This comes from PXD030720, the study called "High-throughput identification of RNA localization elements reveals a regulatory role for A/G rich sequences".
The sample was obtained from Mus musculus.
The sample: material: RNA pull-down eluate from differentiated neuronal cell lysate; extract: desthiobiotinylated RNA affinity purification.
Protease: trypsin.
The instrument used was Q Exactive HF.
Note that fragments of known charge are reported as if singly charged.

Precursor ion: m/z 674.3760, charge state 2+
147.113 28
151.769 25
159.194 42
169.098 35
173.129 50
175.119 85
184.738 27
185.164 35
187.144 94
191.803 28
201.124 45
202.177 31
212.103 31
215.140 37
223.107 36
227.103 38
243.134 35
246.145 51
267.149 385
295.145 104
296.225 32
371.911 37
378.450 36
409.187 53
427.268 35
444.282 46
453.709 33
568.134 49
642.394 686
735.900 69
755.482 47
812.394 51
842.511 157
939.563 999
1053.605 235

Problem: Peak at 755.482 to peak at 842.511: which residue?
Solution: The difference is 87.029, which corresponds to serine (S), residue mass 87.032.

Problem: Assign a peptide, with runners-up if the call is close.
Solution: FFNPSIPSLGLR (confident)

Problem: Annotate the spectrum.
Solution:
m/z 939.56: y9
m/z 642.39: y6
m/z 267.15: a2
m/z 1053.61: y10
m/z 842.51: y8
m/z 295.15: b2
m/z 175.12: y1
m/z 409.19: b3
m/z 173.13: int SI-CO
m/z 755.48: y7
m/z 201.12: int SI
m/z 212.10: int NP

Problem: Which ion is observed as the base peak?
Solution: At m/z 939.563 the ion is y9, which denotes the last 9 residues (PSIPSLGLR), charge 1+.

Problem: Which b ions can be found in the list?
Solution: b2 and b3.